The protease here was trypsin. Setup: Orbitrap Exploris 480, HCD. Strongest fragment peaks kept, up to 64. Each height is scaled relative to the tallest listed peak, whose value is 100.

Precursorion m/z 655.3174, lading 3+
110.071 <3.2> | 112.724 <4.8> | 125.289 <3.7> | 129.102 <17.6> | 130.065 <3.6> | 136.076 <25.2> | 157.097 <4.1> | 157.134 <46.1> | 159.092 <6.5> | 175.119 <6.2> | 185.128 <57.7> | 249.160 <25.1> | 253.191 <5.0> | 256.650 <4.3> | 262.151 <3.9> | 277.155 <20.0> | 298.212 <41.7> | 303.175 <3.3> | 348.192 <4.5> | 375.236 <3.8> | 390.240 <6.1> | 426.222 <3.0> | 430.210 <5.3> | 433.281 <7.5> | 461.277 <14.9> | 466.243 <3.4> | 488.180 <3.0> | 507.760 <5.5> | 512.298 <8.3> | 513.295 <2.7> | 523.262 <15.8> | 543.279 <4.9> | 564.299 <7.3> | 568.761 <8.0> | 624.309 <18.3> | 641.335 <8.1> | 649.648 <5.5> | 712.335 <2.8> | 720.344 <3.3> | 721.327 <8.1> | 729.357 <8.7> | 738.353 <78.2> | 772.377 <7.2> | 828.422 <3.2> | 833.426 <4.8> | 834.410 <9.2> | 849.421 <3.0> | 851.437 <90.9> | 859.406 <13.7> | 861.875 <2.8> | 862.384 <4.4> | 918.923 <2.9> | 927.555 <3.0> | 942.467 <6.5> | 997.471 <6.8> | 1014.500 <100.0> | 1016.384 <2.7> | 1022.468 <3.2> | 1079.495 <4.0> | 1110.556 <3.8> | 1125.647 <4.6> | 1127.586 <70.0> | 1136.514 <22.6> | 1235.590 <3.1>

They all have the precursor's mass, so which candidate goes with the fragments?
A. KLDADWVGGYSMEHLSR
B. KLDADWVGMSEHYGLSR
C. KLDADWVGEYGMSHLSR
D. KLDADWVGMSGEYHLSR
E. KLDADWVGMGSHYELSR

Choose A, KLDADWVGGYSMEHLSR.

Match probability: 0.99
Peak identities:
ion	m/z
immonium Y	136.076
y10	1136.514
y5-NH3	624.309
y7	859.406
b6	729.357
y4	512.298
y5	641.335
y10++	568.761
y6	772.377
b9	942.467
immonium W	159.092
y1	175.119
p-NH3+++	649.648
y7++	430.210
b5	543.279
y15++ iso1	862.384
y4++	256.650
y9	1079.495
y2	262.151
y3	375.236
immonium H	110.071
b7	828.422
y8	1022.468
y11	1235.590
int DADW	488.180
y15++	861.875
b6-NH3	712.335